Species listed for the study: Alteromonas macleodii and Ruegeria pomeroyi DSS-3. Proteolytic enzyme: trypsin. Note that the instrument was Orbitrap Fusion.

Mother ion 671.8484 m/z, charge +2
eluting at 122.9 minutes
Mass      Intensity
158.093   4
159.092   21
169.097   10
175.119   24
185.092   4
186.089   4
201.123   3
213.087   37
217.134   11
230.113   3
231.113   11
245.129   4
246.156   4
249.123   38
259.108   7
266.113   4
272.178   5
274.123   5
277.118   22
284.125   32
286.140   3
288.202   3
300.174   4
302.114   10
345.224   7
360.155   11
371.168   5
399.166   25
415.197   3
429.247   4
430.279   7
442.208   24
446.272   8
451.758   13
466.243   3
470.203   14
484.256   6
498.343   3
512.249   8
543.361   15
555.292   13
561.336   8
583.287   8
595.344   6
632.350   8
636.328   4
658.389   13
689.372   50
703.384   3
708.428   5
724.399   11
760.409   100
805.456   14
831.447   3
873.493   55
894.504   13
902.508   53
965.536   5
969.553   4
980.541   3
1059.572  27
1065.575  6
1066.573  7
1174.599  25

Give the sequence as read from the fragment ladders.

The precursor at m/z 671.8484, charge 2+, has a neutral mass of 1341.682 Da.

y series, C-terminal residue first, counted from water plus a proton (19.018):
y1 175.119: +156.101 = R
y2 288.202: +113.083 = L/I
y3 345.224: +57.022 = G
y4 446.272: +101.048 = T
y5 632.350: +186.078 = W
y6 689.372: +57.022 = G
y7 760.409: +71.037 = A
y8 873.493: +113.084 = L/I
y9 1059.572: +186.079 = W
y10 1174.599: +115.027 = D
From the last y ion to the intact peptide (MH+): 168.09 = possibly A + P (order not shown)

b ladder (N-terminus first), start = proton (1.007):
b2 169.097: +168.090 = possibly A + P (order not shown)
b3 284.125: +115.028 = D
b4 470.203: +186.078 = W
b5 583.287: +113.084 = L/I

What the steps support is <168.090>DWLAGWTGLR; they leave the rest open. Any L could be I.

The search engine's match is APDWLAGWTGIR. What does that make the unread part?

168.090: AP, 168.090 by calculation
Its calculated mass is 1341.683 Da, and the precursor gives 1341.682.

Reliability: secure, 99%
What each peak is:
y1-17	158.093
Imm-W	159.092
b2	169.097
y1	175.119
internal PD-28	185.092
internal PD	213.087
b3-18	266.113
b3	284.125
y2	288.202
internal DW	302.114
y3	345.224
internal PDW	399.166
internal DWL	415.197
y4-17	429.247
a4	442.208
y4	446.272
b4	470.203
internal PDWL	512.249
a5	555.292
b5	583.287
y5	632.350
y11^2	636.328
y6	689.372
y7	760.409
y8	873.493
y9	1059.572
y10	1174.599
Another precursor seems to contribute: EFYPFDLALAR [z=2] - y2 246.156, b2 277.118, y4 430.279, y5 543.361, y6 658.389, y7 805.456, y8 902.508, y9 1065.575